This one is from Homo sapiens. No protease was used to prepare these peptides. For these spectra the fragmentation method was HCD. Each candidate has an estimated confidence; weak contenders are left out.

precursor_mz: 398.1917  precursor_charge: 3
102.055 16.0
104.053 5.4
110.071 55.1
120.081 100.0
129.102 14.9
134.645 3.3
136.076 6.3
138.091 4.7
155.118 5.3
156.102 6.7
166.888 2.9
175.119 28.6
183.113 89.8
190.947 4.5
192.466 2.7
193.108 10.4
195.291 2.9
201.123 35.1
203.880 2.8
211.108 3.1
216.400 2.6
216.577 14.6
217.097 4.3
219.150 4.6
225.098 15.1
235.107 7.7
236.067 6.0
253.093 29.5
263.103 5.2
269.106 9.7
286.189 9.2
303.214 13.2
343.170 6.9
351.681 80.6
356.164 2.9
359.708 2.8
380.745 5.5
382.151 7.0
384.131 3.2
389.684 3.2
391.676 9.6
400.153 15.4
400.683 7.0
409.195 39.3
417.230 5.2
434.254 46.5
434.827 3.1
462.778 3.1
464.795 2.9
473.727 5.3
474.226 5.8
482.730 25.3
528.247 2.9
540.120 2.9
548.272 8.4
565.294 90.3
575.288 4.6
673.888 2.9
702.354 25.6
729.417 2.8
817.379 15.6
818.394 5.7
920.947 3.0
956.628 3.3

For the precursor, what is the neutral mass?
The neutral mass is 1191.553 Da, from (m/z − 1.00728) × 3.

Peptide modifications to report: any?
No.

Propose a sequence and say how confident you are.
EVFDHMMKR
Probability correct: 0.99

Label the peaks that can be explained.
| m/z | ion |
|---|---|
| 175.119 | y1 |
| 303.214 | y2 |
| 434.254 | y3 |
| 565.294 | y4 |
| 702.354 | y5 |
| 351.681 | y5^2+ |
| 817.379 | y6 |
| 409.195 | y6^2+ |
| 482.730 | y7^2+ |
| 286.189 | y2-NH3 |
| 417.230 | y3-NH3 |
| 548.272 | y4-NH3 |
| 343.170 | y5-NH3^2+ |
| 400.683 | y6-NH3^2+ |
| 473.727 | y7-H2O^2+ |
| 211.108 | b2-H2O |
| 102.055 | a1 |
| 201.123 | a2 |
| 225.098 | internal-DH-CO |
| 235.107 | internal-FD-CO |
| 253.093 | internal-DH |
| 263.103 | internal-FD |
| 269.106 | internal-HM |
| 384.131 | internal-DHM |
| 104.053 | imm(M) |
| 110.071 | imm(H) |
| 120.081 | imm(F) |
| 474.226 | y7-H2O^2+ M+1 |

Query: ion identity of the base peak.
m/z 120.081 is imm(F): the immonium ion of phenylalanine.

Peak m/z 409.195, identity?
Identity of m/z 409.195: y6^2+ - the last 6 residues (DHMMKR), charge 2+.

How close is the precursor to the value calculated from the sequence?
Expected m/z 398.1916; deviation +0.3 ppm.